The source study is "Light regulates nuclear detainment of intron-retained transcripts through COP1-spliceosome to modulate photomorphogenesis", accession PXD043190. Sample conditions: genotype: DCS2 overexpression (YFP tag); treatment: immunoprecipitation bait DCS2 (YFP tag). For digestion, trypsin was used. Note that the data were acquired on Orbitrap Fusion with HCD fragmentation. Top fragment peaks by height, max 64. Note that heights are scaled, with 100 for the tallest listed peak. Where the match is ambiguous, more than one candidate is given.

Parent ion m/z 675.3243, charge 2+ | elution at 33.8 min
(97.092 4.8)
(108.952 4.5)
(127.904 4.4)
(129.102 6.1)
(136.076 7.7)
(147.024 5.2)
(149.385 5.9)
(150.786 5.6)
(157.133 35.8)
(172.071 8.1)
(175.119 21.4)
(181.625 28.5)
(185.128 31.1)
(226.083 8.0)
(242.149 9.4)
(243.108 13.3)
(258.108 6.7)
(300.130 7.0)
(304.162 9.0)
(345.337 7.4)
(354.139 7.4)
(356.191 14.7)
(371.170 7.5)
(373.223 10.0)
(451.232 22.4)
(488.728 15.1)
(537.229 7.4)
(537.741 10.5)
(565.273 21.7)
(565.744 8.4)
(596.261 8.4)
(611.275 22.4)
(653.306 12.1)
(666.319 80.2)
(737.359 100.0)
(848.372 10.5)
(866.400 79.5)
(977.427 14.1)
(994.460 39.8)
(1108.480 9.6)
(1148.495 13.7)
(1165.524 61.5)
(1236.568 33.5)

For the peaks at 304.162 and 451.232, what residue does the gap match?
A residue mass of 147.068, that of phenylalanine (F), matches the observed gap of 147.070.

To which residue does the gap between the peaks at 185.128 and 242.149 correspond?
The separation is 57.021, consistent with glycine (G) at residue mass 57.021.

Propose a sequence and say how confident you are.
  IAGNQEATNFER 0.99

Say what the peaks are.
157.133	a2
172.071	internal GN
175.119	y1
185.128	b2
242.149	b3
243.108	internal NQ
258.108	internal QE
300.130	internal GNQ
304.162	y2
356.191	b4
371.170	internal AGNQ
451.232	y3
488.728	y8-H2O²⁺
565.273	y4
596.261	b6-NH3
666.319	y5
737.359	y6
866.400	y7
977.427	y8-NH3
994.460	y8
1148.495	y10-NH3
1165.524	y10
1236.568	y11

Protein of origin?
Probable mitochondrial adenine nucleotide transporter BTL2 (At1g78180, Q9C9R4), residues 209 to 220; it is shared, with other genes numbering 1.

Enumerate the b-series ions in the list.
b2, b3 and b4.

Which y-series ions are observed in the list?
y1, y2, y3, y4, y5, y6, y7, y8, y10 and y11.

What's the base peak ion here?
What appears at m/z 737.359 is y6, namely the last 6 residues (ATNFER), charge 1+.